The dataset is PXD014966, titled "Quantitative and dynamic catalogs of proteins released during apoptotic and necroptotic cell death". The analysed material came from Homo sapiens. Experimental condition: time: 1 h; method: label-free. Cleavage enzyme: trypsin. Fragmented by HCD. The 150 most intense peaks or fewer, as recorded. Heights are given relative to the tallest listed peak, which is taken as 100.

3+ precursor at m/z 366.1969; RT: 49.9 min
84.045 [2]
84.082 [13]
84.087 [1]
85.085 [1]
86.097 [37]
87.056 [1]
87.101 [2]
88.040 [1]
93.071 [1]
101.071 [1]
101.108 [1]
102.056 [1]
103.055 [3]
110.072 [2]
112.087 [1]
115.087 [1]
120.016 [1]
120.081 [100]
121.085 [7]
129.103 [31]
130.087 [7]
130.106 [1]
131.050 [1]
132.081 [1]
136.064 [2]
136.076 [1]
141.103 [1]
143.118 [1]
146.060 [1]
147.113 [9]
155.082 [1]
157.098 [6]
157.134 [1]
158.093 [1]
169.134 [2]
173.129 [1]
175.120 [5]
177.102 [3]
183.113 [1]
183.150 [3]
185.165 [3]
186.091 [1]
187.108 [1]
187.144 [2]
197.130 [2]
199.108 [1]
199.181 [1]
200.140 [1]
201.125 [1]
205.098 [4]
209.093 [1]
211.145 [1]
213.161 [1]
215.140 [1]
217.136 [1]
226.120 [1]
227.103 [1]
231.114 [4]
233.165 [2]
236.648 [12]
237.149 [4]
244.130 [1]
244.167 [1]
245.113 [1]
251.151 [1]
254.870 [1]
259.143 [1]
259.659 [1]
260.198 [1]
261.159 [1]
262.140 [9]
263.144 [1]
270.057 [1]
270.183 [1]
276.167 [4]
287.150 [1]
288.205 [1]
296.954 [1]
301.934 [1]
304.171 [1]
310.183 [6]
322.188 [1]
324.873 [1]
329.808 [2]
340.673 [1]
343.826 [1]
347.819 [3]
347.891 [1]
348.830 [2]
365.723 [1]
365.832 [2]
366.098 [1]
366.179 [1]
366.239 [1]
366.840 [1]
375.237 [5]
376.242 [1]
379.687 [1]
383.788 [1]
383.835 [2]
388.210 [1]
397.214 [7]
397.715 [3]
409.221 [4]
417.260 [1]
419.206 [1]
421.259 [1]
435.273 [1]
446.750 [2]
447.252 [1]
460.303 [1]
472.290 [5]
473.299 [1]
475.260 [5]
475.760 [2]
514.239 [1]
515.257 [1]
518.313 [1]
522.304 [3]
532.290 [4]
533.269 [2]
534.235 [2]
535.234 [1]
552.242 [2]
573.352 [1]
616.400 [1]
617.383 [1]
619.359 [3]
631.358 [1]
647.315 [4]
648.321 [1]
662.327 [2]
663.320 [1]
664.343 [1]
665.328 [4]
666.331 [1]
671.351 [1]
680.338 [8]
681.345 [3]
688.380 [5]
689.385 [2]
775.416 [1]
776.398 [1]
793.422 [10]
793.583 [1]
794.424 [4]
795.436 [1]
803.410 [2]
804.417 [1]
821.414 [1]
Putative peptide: FGVLFRDDK
Probability correct: 99%
Monoisotopic mass: 1095.5713 Da
Precursor error: -2.2 ppm
Explained intensity: 66%
Bonds covered: 7 of 8
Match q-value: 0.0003
Taxon: Homo sapiens
Neutral mass: 1095.569 Da
Residues whose order the peaks leave open: R6-D7
Peak labels:
147.11	y1
262.14	y2
533.27	y4
680.34	y5
340.67	y5 2+
793.42	y6
397.21	y6 2+
446.75	y7 2+
475.26	y8 2+
205.10	b2
129.10	y1-H2O
130.09	y1-NH3
244.13	y2-H2O
245.11	y2-NH3
515.26	y4-H2O
662.33	y5-H2O
775.42	y6-H2O
776.40	y6-NH3
388.21	y6-H2O 2+
409.22	b7-H2O 2+
177.10	a2
157.10	internal GV
185.17	internal VL-CO
213.16	internal VL
233.17	internal LF-CO
261.16	internal LF
270.18	internal GVL
417.26	internal LFR
419.21	internal FRD
532.29	internal LFRD
534.24	internal FRDD
84.08	imm K-NH3
86.10	imm L/I
88.04	imm D
101.11	imm K
112.09	imm R-NH3
120.08	imm F
85.09	imm K-NH3 isotope
87.10	imm L/I isotope
121.09	imm F isotope
130.11	y1-H2O isotope
263.14	y2 isotope
397.72	y6 2+ isotope
447.25	y7 2+ isotope
475.76	y8 2+ isotope
535.23	internal FRDD isotope
681.35	y5 isotope
794.42	y6 isotope